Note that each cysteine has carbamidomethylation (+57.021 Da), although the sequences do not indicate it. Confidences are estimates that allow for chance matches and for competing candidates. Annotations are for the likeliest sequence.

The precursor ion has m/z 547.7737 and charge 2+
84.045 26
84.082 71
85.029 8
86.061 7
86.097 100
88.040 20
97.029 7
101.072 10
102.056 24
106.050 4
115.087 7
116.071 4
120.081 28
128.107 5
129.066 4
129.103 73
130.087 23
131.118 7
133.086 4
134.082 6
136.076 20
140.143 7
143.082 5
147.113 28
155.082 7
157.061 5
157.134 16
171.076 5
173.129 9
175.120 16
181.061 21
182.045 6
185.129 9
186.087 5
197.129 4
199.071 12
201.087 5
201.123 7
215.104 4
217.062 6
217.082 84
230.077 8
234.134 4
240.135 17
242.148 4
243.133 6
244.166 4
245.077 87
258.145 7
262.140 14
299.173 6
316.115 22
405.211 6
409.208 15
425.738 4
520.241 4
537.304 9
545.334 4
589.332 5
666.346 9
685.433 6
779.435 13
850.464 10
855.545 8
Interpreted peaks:
- y1 +K, 147.113
- y2 +D, 262.140
- y3 +F, 409.208
- y4 +K, 537.304
- y5 +E, 666.346
- y6 +L, 779.435
- y7 +A, 850.464
- y7 2+, 425.738
- b2 +DE, 245.077
- b3 +A, 316.115
- y1-H2O, 129.103
- y1-NH3, 130.087
- a1, 88.040
- a2, 217.082
- internal AL-CO, 157.134
- internal AL, 185.129
- internal EA, 201.087
- internal EK-H2O, 240.135
- internal LE, 243.133
- internal EK, 258.145
- internal EKF, 405.211
- internal EKFD, 520.241
- imm(E-H2O), 84.045
- imm(K-NH3), 84.082
- imm(L/I), 86.097
- imm(E), 102.056
- imm(F), 120.081
Possible sequences:
* DEALEKFDK, firm, 99%
Modified residues: none | Formula: C48H75N11O18 | Monoisotopic mass: 1093.5292 Da | Intensity explained: 74% | Bonds covered: 7 of 8 | From protein: Beta-lactoglobulin (LGB, P02754) | Taxon: Bos taurus | Termini: one end was not made by the enzyme | Residues the ladder does not order: D1-E2

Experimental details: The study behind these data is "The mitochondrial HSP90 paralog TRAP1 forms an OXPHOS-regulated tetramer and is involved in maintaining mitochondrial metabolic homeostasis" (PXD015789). Organism(s): Homo sapiens. Recorded for this sample: strain: HEK293T; material: mitochondrial lysate pull-down. Proteins were proteolysed with trypsin. Spectra from Q Exactive, fragmentation method HCD.